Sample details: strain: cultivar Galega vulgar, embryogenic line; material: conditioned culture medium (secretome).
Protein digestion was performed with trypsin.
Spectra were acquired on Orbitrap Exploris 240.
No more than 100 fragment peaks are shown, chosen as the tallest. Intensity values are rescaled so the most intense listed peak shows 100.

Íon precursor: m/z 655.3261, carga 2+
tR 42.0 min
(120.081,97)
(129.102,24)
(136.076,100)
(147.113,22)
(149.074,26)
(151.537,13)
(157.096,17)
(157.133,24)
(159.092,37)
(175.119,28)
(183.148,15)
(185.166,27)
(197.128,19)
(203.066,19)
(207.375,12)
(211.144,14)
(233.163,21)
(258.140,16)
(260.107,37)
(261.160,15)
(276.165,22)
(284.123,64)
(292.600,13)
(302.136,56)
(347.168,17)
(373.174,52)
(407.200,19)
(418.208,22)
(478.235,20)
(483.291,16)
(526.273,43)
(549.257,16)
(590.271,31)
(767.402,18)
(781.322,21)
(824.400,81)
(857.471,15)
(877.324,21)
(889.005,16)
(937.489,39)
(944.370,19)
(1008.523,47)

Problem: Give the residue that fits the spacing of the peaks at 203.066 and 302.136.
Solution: Observed difference: 99.070. Matching residue: valine (V). Residue mass: 99.068.

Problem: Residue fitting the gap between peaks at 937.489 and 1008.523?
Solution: Here the gap is 71.034, a match for alanine (A) with its residue mass of 71.037.

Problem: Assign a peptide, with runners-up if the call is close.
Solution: DSVAIGAFAAMEK
Reliability: confident

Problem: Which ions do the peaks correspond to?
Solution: 147.113: y1 | 407.200: y3 | 478.235: y4 | 824.400: y8 | 937.489: y9 | 1008.523: y10 | 203.066: b2 | 302.136: b3 | 373.174: b4 | 129.102: y1-H2O | 284.123: b3-H2O | 120.081: Imm-F

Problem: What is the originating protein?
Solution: Subtilisin-like protease (OLEA9_A038678, A0A8S0Q1I6), residues 291 to 303.

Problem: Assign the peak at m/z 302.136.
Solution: It is b3 at m/z 302.136: the first 3 residues (DSV), charge 1+.

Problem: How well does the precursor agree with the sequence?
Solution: That is an error of -0.6 ppm, since the calculated m/z is 655.3265.